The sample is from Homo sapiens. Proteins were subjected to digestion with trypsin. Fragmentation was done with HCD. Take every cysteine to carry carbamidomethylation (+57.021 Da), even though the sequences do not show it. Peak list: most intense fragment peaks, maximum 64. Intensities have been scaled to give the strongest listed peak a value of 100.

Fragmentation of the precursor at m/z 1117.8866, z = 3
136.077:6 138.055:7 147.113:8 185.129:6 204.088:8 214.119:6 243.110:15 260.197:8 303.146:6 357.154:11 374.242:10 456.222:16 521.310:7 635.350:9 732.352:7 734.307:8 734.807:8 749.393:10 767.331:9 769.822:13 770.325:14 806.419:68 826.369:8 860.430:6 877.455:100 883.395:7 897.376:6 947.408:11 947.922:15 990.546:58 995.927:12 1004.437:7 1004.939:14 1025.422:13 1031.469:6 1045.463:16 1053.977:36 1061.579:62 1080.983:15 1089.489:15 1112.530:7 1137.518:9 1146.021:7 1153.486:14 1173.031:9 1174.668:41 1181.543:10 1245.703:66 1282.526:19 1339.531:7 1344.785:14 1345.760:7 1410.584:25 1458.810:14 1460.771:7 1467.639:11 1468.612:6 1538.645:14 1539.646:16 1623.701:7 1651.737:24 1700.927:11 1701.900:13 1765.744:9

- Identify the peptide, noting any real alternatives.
  YRTSGSDEEQEGAGAINQNVALAIAGNNFNLK (99%)

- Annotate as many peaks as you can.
  877.455 → y8
806.419 → y7
1245.703 → y12
1061.579 → y10
990.546 → y9
1174.668 → y11
1053.977 → b20++
1410.584 → b13
1651.737 → b16
1282.526 → b11
456.222 → int NQNV
1045.463 → b20-NH3++
1539.646 → b15 M+1
1089.489 → b21++
243.110 → int NQ
1080.983 → b21-NH3++
1004.939 → b19++ M+1
770.325 → b15++ M+1
1344.785 → y13
1538.645 → b15
1153.486 → b10
1458.810 → y14
769.822 → b15++
1025.422 → b9
995.927 → b19-NH3++
1700.927 → y16
357.154 → int NQN
947.408 → b18++
374.242 → y3
1181.543 → b23++
749.393 → y6
767.331 → b7
1173.031 → b23-NH3++
635.350 → y5
1137.518 → b22-NH3++
1765.744 → b17
147.113 → y1
734.807 → b14++ M+1
734.307 → b14++
260.197 → y2
826.369 → b16++
1146.021 → b22++
883.395 → b17++
1004.437 → b19++
1339.531 → b12
521.310 → y4
185.129 → int AI
136.077 → imm Y
860.430 → y8-NH3
214.119 → int NV
303.146 → b2-NH3

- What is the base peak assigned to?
  You are looking at y8 at m/z 877.455, which corresponds to the last 8 residues (AGNNFNLK), charge 1+.

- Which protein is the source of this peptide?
  Dedicator of cytokinesis protein 8 (DOCK8, Q8NF50), residues 1240 to 1271.